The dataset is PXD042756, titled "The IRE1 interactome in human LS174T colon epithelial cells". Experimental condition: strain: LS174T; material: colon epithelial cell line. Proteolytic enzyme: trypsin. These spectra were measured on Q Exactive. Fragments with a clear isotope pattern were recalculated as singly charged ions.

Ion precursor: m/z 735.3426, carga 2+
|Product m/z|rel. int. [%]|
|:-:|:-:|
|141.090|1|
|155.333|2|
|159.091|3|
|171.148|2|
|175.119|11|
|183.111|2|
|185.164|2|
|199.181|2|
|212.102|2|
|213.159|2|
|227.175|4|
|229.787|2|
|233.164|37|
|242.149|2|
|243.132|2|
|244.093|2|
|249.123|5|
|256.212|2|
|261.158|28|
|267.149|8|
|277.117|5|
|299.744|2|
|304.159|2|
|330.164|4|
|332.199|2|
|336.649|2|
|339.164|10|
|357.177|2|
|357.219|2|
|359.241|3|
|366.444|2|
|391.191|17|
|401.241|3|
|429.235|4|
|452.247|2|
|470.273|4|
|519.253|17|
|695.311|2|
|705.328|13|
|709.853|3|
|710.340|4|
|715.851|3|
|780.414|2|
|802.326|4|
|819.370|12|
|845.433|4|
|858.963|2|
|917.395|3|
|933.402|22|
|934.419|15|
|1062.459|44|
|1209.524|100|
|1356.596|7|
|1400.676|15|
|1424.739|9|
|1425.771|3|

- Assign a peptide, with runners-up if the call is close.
  IFFENNWQSER
ID confidence: 99%
Also possible: none in contention

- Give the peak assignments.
  m/z 159.091: imm W
m/z 175.119: y1
m/z 233.164: a2
m/z 244.093: int(EN)
m/z 249.123: int(FE-CO)
m/z 261.158: b2
m/z 277.117: int(FE)
m/z 304.159: y2
m/z 391.191: y3
m/z 519.253: y4
m/z 705.328: y5
m/z 819.370: y6
m/z 933.402: y7
m/z 934.419: b7-NH3
m/z 1062.459: y8
m/z 1209.524: y9
m/z 1356.596: y10

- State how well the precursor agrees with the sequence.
  The error is -2.0 ppm relative to the theoretical m/z of 735.3440.

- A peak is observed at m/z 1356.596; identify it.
  The ion y10 accounts for m/z 1356.596: the last 10 residues (FFENNWQSER), charge 1+.